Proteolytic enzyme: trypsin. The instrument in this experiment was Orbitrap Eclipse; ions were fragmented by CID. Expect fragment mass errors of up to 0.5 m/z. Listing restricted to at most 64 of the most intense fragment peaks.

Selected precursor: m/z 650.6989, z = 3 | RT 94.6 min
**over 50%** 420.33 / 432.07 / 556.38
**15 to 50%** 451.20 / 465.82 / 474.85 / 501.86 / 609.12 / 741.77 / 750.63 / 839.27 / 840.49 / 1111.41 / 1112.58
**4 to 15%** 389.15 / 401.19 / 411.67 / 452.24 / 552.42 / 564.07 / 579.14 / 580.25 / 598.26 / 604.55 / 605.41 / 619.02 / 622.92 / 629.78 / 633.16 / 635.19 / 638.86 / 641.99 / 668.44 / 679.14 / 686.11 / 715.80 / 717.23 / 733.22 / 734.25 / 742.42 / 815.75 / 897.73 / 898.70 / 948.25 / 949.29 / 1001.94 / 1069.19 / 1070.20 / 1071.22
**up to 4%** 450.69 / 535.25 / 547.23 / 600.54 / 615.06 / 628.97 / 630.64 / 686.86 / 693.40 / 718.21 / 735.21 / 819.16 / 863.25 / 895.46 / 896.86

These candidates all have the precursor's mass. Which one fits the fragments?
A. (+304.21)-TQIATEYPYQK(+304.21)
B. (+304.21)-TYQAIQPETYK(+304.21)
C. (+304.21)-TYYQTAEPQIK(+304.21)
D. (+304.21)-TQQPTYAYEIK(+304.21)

A, which is (+304.21)-TQIATEYPYQK(+304.21).

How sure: 99%
Annotated peaks: y_4^2 (420.33), y_1 (451.20), y_1 13C (452.24), b_6-H2O^2 (465.82), b_6^2 (474.85), y_5^2 (501.86), b_7^2 (556.38), y_2 (579.14), y_2 13C (580.25), b_10^2 (750.63), y_4 (839.27), b_6 (948.25), b_6 13C (949.29), b_7 (1111.41)